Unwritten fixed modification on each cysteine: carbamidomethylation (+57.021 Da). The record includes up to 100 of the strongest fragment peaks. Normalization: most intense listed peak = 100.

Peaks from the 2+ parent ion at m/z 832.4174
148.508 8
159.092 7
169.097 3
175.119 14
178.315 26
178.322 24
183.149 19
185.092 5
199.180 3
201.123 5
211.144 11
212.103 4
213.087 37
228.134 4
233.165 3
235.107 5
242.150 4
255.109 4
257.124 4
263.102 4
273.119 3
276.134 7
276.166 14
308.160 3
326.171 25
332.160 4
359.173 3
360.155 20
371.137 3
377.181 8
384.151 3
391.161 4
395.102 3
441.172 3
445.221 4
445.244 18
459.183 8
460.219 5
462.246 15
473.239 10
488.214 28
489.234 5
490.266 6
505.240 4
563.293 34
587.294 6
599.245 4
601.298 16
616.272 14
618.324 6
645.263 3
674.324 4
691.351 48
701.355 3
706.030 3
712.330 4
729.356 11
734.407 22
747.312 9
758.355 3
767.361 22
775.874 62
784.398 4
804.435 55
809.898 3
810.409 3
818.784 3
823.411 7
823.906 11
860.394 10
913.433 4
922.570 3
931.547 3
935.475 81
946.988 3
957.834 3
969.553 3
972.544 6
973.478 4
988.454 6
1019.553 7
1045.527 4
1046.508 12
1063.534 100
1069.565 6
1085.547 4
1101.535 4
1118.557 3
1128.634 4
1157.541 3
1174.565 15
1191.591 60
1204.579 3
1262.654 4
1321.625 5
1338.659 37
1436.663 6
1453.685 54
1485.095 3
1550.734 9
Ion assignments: immonium W 159.092; y1 175.119; a2 183.149; internal PD-CO 185.092; b2 211.144; internal PD 213.087; internal DF-CO 235.107; internal LQ 242.150; internal QQ 257.124; internal DF 263.102; internal FQ 276.134; y2 276.166; b3-H2O 308.160; b3 326.171; internal PDF 360.155; internal DFQ 391.161; y3-NH3 445.221; a4 445.244; y3 462.246; b4 473.239; y4 563.293; y9-H2O^2 587.294; b5 601.298; internal PDFQQ 616.272; y5-NH3 674.324; y5 691.351; b6-NH3 712.330; b6 729.356; internal PDFQQM 747.312; y12-NH3^2 767.361; y12^2 775.874; y6 804.435; precursor-H2O^2 823.411; precursor-NH3^2 823.906; b7 860.394; y7 935.475; b8 973.478; y8-H2O 1045.527; y8-NH3 1046.508; y8 1063.534; b9 1101.535; y9-NH3 1174.565; y9 1191.591; y10-NH3 1321.625; y10 1338.659; y11-NH3 1436.663; y11 1453.685; y12 1550.734
Candidates:
  LPDFQQMLQTWTR: very strong
Elemental formula: C75H114N20O21S
Monoisotopic mass: 1662.8188 Da
Precursor mass error: +0.9 ppm
Probable second peptide in the scan: VVCEGTPEPLRPAVVIGPGTGLGVGTLLDLGAGR, 4+, precursor 832.71. Ions: b3 359.173; b4 488.214; y10 972.544; y12 1128.634

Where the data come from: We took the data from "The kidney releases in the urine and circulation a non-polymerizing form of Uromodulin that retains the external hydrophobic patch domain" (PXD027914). Sample details: organism: Homo sapiens; method: Orbitrap Fusion Lumos, trypsin digest, EThcD. Peptides were produced with trypsin as the protease. These are HCD spectra.